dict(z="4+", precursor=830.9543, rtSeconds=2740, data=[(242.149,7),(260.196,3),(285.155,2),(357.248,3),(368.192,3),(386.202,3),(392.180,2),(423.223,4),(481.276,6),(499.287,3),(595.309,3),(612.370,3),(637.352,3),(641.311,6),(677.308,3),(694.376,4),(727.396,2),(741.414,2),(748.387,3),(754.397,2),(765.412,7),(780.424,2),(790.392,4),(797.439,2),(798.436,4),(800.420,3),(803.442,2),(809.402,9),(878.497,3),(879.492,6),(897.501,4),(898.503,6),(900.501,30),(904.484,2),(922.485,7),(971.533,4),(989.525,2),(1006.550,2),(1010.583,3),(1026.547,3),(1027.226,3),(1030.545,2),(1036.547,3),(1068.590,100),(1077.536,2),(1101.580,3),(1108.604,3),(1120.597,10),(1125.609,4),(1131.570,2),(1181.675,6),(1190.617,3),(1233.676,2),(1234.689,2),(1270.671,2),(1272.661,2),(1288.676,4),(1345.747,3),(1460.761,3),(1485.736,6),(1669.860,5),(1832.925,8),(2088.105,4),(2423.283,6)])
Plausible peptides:
- IQVSNNLKPYIDKFQDALINQIQTIFEK, strong
Calculated monoisotopic mass: 3319.7816 Da
Precursor error: +1.9 ppm
Protein: Neuraminyllactose-binding hemagglutinin (C2R72_00370, A0A2T6VYG6)
Residues: 55-82
Protein's organism: Helicobacter pylori
Measured neutral mass: 3319.788 Da
Annotated peaks: 1120.597 [y_9], 242.149 [b_2], 765.412 [y_6], 879.492 [b_8-H2O], 2088.105 [b_18], 897.501 [b_8], 423.223 [y_3], 637.352 [y_5], 878.497 [y_7], 1027.226 [y_26^3+], 748.387 [y_6-NH3], 1234.689 [y_10 isotope], 1233.676 [y_10], 904.484 [y_15^2+], 1006.550 [y_8], 989.525 [y_8-NH3]

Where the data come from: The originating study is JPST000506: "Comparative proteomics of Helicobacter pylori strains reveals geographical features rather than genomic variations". Sample conditions: organism: Helicobacter pylori. Digestion: trypsin.